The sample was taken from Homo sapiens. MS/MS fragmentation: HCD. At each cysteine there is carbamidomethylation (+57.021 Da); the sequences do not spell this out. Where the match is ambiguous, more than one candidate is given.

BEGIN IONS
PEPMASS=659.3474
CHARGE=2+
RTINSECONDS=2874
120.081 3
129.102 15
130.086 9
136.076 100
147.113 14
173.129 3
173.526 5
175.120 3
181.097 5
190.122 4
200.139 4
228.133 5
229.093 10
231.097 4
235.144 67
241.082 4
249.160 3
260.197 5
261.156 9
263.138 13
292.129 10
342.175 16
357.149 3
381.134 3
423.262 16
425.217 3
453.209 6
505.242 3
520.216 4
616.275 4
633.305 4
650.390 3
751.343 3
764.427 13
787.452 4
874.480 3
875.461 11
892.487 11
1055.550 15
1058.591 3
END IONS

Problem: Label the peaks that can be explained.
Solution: 147.113 y1; 260.197 y2; 423.262 y3; 650.390 y5; 764.427 y6; 892.487 y7; 1055.550 y8; 263.138 b2; 129.102 y1-H2O; 130.086 y1-NH3; 875.461 y7-NH3; 235.144 a2; 200.139 internal NI-CO; 228.133 internal NI; 229.093 internal NN; 292.129 internal YQ; 342.175 internal NNI; 357.149 internal QNN; 505.242 internal VYQN; 520.216 internal YQNN; 136.076 immonium Y

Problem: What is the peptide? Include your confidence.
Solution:
1. YVYQNNIYLK	confident

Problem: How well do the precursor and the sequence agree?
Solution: Compared with the calculated m/z (659.3455), the error amounts to +2.9 ppm.